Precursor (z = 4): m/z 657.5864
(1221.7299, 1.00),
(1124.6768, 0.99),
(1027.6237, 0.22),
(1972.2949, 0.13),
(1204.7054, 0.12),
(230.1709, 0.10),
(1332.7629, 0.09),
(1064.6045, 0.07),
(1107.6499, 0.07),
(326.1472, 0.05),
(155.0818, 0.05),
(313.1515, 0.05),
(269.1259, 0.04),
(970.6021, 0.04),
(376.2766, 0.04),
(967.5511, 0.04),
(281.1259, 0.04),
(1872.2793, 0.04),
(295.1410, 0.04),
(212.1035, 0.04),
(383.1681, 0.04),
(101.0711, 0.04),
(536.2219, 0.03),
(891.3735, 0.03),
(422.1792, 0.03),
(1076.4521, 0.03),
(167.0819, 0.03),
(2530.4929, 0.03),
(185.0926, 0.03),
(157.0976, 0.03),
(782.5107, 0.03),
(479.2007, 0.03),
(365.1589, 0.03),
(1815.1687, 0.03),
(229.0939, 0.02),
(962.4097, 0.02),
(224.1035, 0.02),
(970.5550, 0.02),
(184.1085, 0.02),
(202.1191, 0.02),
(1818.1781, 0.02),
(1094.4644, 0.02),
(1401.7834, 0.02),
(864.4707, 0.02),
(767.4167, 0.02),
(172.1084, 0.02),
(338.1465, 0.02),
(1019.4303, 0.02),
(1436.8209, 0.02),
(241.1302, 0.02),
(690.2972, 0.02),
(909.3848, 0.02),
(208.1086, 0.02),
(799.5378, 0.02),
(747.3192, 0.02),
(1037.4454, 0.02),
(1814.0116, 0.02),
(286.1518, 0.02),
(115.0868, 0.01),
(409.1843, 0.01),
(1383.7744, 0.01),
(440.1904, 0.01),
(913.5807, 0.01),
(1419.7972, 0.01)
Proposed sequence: GGGGPGGGGPGGGSAGGPSQPPGGGGPGIRK[TMT6plex]
Match probability: 99%
Other candidates: n/a
Mods: a TMT 6/10/11-plex tag on K31; Chemical formula: C106[13C]4H176N37[15N]O37; Mass error: +0.1 ppm; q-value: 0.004; Protein's organism: Homo sapiens; Order not fixed by the main ion series: G8-S14, A15-G16, S19-Q20, P27-R30
Assigned peaks: 101.07 immonium Q, 155.08 internal GP, 157.10 internal PS-28, 167.08 internal PS-18, 185.09 internal PS, 212.10 internal GGP, 229.09 b4, 230.17 intact tag, 269.13 internal GGGP, 295.14 internal PSQ-18, 313.15 internal PSQ, 326.15 b5, 365.16 b6-18, 376.28 y1, 383.17 b6, 422.18 b7-18, 440.19 b7, 479.20 b8-18, 536.22 b9-18, 690.30 b11-18, 747.32 b12-18, 782.51 y5-17, 799.54 y5, 891.37 b14-18, 909.38 b14, 913.58 y7, 962.41 b15-18, 970.60 y8, 1019.43 b16-18, 1027.62 y9, 1037.45 b16, 1076.45 b17-18, 1094.46 b17, 1107.65 y10-17, 1124.68 y10, 1204.71 y11-17, 1221.73 y11, 1332.76 y12-17, 1419.80 y13-17, 1436.82 y13

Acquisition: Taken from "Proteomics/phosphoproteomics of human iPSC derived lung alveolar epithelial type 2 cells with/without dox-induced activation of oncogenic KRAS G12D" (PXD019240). In terms of species, the sample is from Homo sapiens. Sample details: strain: iPSC line with NKX2-1 GFP and SFTPC tdTomato reporters; material: iPSC-derived alveolar epithelial type 2 cells; genotype: doxycycline-inducible KRAS G12D in AAVS1; extract: whole proteome; tmt mix: doxycycline vs vehicle. Protein digestion was performed with trypsin. Mass spectrometer: Q Exactive HF-X. Processing: isotope clusters collapsed and converted to charge 1; other peaks left as measured.